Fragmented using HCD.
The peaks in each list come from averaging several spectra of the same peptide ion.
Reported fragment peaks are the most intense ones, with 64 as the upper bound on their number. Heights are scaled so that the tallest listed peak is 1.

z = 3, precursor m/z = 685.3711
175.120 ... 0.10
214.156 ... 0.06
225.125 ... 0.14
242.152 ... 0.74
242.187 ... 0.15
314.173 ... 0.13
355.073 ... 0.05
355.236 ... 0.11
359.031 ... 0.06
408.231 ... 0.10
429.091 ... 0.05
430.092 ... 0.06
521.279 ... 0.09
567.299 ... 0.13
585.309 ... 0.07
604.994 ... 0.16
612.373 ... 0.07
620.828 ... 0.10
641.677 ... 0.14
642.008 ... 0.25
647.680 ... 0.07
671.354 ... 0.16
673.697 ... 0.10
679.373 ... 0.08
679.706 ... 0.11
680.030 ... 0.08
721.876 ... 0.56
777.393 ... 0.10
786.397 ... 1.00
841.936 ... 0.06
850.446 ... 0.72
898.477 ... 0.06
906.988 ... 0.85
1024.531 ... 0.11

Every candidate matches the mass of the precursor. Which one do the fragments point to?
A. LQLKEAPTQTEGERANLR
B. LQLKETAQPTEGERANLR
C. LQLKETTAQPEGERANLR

Pick C, LQLKETTAQPEGERANLR.

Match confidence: almost certain, 99%
Identified fragments:
- y1, 175.12
- a2, 214.16
- b2-NH3, 225.13
- b2, 242.15
- internal LK, 242.19
- b3, 355.24
- y7++, 408.23
- y9++, 521.28
- y15+++, 567.30
- y10++, 585.31
- y16+++, 604.99
- b5, 612.37
- y11++, 620.83
- y17+++, 647.68
- y12++, 671.35
- parent-H2O+++, 679.37
- parent-NH3+++, 679.71
- parent-NH3+++ iso1, 680.03
- y13++, 721.88
- y14-H2O++, 777.39
- y14++, 786.40
- y15-NH3++, 841.94
- y15++, 850.45
- y16-NH3++, 898.48
- y16++, 906.99
- y9-NH3, 1024.53